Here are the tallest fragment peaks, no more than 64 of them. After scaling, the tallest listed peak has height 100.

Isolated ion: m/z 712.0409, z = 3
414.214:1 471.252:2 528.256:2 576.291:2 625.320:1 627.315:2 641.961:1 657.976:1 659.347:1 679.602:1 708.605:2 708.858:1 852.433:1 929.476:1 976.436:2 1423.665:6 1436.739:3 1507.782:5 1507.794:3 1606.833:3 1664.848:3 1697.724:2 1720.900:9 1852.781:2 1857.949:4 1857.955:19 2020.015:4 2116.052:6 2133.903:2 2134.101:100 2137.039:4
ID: YIHNVAGVC[Carbamidomethyl]HRDLKPQNL, good
Mods: carbamidomethylation on C9; Formula: C93H148N30O26S; Matched intensity: 67%; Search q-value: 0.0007; Measured neutral mass: 2133.101 Da; Termini: one end was not made by the enzyme; Order taken from the database: Y1-I2, G7-K14, P15-L18
Ions assigned:
* 471.252 = y4
* 1436.739 = y12
* 1507.782 = y13
* 1606.833 = y14
* 1720.900 = y15
* 1857.949 = y16
* 929.476 = y16²⁺
* 414.214 = b3
* 528.256 = b4
* 627.315 = b5
* 852.433 = y15-NH3²⁺
* 2134.101 = parent

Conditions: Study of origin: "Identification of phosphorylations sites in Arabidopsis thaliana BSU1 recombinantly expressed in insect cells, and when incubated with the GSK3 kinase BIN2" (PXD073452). Sampled organism(s): Arabidopsis thaliana. Protein cleavage by chymotrypsin.